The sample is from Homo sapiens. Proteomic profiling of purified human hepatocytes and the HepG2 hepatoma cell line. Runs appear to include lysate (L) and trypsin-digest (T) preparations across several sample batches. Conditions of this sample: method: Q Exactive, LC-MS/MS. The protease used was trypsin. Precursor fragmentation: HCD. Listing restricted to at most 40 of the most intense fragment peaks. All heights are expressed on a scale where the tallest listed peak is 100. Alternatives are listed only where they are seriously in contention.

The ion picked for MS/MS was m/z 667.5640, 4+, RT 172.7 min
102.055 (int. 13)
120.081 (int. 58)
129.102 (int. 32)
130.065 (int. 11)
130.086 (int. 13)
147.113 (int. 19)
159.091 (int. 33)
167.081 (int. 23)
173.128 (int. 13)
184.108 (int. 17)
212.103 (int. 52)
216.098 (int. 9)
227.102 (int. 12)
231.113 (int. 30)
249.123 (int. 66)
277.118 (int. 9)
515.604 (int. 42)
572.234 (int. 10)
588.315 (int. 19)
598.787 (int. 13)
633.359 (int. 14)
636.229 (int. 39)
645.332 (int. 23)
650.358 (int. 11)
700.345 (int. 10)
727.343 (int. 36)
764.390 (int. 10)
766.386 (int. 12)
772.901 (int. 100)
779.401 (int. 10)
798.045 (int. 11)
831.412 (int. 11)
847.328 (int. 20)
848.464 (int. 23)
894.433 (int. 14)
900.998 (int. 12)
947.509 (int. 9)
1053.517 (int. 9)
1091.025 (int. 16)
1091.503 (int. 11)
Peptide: EFPNPEM(ox)FDPRHFLDEGGNFKK
Assignment confidence: 0.90
Mods: oxidation on M7 | Monoisotopic mass: 2666.2224 Da | Precursor error: +1.7 ppm | Bonds covered: 7 of 21 | Measured neutral mass: 2666.227 Da | Residues the ladder does not order: E1-F2, P3-N4, P5-D9, P10-L14, G17-K21
Peak labels: y13^2 (772.901); a2 (249.123); F immonium (120.081); internal-PN (212.103); y13^3 (515.604); internal-PEM(ox)FD (636.229); y18^3 (727.343); y1-H2O (129.102); y1 (147.113); internal-PN-CO (184.108); y8 (894.433); a1 (102.055); y1-NH3 (130.086); internal-PE (227.102); y6 (650.358); y13-NH3^2 (764.390); y7 (779.401); b2 (277.118)